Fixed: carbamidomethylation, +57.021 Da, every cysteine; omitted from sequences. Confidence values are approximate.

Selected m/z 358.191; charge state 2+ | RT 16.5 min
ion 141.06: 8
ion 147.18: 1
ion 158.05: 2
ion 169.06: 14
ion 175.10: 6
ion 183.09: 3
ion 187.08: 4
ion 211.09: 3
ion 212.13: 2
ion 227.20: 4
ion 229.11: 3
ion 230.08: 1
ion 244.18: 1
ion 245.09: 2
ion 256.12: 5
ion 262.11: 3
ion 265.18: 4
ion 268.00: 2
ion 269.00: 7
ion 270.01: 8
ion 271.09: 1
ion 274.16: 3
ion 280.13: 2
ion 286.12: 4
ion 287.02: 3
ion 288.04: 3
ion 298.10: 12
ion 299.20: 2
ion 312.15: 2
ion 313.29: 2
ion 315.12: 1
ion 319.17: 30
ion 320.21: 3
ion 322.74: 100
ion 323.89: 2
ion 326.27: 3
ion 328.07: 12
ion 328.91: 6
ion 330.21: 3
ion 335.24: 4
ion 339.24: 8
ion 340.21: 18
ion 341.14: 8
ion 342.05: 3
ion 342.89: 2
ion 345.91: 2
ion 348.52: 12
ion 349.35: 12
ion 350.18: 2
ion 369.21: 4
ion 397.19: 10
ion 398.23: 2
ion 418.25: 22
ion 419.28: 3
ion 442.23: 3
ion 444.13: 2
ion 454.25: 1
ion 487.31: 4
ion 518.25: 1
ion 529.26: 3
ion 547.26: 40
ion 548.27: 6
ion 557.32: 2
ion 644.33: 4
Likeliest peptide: APEVGSR (prob. 99%)
Chemical formula: C29H50N10O11 | Explained intensity: 62% | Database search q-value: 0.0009 | Source protein: Polyprenol-phosphate-mannose-dependent alpha-(1-2)-phosphatidylinositol mannoside mannosyltransferase (Rv2181, P9WMZ9) | Position in protein: 6-12 | Species: Mycobacterium tuberculosis | Neutral mass: 714.367 Da | Stretches of unproven order: none
Fragment ions:
a2: 141.06
y1-NH3: 158.05
b2: 169.06
y1: 175.10
y2-NH3: 245.09
y2: 262.11
a3: 270.01
b3: 298.10
y3: 319.17
y6^2: 322.74
a4: 369.21
b4: 397.19
b4 isotope: 398.23
y4: 418.25
y4 isotope: 419.28
b5: 454.25
y5-H2O: 529.26
y5: 547.26
y5 isotope: 548.27
y6: 644.33

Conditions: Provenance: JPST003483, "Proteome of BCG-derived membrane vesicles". Taxonomy: Mycobacterium tuberculosis variant bovis BCG. Conditions of this sample: strain: BCG; material: membrane vesicles; extract: SDS-PAGE in-gel tryptic digest. Digested with trypsin. Data were collected on LTQ Orbitrap Velos Pro. Low-resolution MS/MS; allow 0.5 m/z on fragment masses.